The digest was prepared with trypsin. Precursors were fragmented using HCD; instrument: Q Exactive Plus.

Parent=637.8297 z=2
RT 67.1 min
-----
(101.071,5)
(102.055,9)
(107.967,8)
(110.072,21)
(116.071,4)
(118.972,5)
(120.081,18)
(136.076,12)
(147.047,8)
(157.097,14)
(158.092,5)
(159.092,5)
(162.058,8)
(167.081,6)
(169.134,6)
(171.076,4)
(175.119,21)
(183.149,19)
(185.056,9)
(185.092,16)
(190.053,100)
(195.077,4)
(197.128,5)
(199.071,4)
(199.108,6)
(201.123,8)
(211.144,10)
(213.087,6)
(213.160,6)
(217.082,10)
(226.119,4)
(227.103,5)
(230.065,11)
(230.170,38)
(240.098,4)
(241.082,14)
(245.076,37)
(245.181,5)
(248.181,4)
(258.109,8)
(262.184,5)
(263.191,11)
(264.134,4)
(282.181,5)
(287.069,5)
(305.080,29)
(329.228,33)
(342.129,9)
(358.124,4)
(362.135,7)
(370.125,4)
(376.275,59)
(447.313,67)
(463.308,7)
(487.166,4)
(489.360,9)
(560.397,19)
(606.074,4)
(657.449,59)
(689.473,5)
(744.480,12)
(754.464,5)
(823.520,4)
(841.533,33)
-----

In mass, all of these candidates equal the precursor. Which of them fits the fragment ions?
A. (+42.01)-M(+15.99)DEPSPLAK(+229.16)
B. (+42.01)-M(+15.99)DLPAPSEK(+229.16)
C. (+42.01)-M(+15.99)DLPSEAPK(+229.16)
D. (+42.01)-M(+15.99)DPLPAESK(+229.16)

(+42.01)-M(+15.99)DEPSPLAK(+229.16) (A). Matched b and y fragment ions: 9 for A, 3 for B, 3 for C and 4 for D.

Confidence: very high, 99%
Annotated peaks: 102.055 is immonium E, 157.097 is internal-PS-CO, 162.058 is a(1), 167.081 is internal-PS-H2O, 183.149 is internal-PL-CO, 185.092 is internal-PS, 190.053 is b(1), 199.108 is internal-EP-CO, 211.144 is internal-PL, 217.082 is internal-DE-CO, 227.103 is internal-EP, 230.170 is whole tag, 241.082 is b(2)-CH4SO, 245.076 is internal-DE, 282.181 is internal-PLA, 287.069 is b(2)-H2O, 305.080 is b(2), 329.228 is y(4)^2, 342.129 is internal-DEP, 370.125 is b(3)-CH4SO, 376.275 is y(1), 447.313 is y(2), 560.397 is y(3), 657.449 is y(4), 744.480 is y(5), 823.520 is y(6)-H2O, 841.533 is y(6)